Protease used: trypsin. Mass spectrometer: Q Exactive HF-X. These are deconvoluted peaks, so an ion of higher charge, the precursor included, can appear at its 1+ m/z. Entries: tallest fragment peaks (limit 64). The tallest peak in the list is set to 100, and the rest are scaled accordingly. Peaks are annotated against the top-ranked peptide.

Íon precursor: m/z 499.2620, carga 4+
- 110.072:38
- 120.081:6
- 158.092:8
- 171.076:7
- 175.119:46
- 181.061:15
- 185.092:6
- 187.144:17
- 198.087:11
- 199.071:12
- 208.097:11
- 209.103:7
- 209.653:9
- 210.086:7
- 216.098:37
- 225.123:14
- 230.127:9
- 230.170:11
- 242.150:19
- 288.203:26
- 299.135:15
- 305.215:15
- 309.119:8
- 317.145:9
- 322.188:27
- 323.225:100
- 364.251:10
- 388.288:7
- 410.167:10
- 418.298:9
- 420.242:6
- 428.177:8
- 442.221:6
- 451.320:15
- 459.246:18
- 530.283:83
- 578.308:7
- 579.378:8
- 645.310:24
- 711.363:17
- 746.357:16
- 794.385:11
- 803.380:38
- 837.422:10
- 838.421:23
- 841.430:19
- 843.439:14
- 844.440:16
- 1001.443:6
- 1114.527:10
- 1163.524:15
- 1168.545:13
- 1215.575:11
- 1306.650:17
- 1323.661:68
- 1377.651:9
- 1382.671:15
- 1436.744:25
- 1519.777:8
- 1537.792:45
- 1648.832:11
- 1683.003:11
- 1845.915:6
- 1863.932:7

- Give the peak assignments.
  m/z 110.072: H immonium
m/z 120.081: F immonium
m/z 158.092: y1-NH3
m/z 175.119: y1
m/z 230.127: y3++
m/z 299.135: int SQT-H2O
m/z 305.215: cleaved tag
m/z 317.145: int SQT
m/z 322.188: y2
m/z 418.298: b1
m/z 442.221: y3-NH3
m/z 459.246: y3
m/z 530.283: y4
m/z 645.310: y5
m/z 746.357: y6
m/z 803.380: y7
m/z 1001.443: y9-H2O
m/z 1114.527: y10-H2O
m/z 1215.575: y11-H2O

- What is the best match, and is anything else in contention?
  (tmtpro)-IQSQTISEGTDAHFR (prob. 99%)

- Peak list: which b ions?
  b1.

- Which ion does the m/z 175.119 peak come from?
  That's y1 at m/z 175.119, in other words the last residue (R), charge 1+.

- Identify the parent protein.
  Titin (TTN, A0A9F5I8Y1), residues 2063 to 2077.